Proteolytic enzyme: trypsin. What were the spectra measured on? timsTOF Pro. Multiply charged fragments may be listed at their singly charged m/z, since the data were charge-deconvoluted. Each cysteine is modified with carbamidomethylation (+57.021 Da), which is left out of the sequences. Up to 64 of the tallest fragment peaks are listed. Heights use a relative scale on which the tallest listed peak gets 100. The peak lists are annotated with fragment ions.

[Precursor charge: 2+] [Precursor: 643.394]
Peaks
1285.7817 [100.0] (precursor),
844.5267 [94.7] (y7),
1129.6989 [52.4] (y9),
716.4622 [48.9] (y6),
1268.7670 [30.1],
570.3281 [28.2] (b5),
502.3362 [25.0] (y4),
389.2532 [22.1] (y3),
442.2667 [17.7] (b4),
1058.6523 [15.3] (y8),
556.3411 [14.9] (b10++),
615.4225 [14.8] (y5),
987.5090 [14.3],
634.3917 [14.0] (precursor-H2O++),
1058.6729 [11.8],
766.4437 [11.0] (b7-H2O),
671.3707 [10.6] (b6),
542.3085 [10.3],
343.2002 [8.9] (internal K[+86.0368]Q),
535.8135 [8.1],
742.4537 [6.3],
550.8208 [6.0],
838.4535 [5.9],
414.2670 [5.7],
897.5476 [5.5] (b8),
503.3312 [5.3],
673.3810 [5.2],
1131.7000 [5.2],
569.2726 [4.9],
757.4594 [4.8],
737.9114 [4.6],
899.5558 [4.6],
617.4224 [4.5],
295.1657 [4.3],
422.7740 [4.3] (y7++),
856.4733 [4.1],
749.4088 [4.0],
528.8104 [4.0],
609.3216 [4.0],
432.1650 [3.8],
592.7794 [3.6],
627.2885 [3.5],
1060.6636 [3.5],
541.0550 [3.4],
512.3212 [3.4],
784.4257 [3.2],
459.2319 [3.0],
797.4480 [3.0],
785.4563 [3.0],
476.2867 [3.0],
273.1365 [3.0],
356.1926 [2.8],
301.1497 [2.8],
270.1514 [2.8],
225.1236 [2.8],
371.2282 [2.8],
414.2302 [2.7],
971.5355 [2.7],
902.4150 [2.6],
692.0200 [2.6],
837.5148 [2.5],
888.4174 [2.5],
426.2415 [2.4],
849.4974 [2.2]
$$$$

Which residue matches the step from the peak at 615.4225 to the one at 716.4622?
The peaks are 101.0397 apart, matching threonine (T) with residue mass 101.0477.

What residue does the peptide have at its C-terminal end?
R, that is, arginine.

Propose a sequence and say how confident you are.
1) GVAK[+86.0368]QTIITLR, 90%

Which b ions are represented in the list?
b4, b5, b6, b8 and b10.

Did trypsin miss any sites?
None present.

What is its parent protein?
Ras GTPase-activating-like protein IQGAP2 (Iqgap2, Q3UQ44), residues 228 to 238.

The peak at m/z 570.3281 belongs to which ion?
Identity of m/z 570.3281: b5 - the first 5 residues (GVAKQ), charge 1+.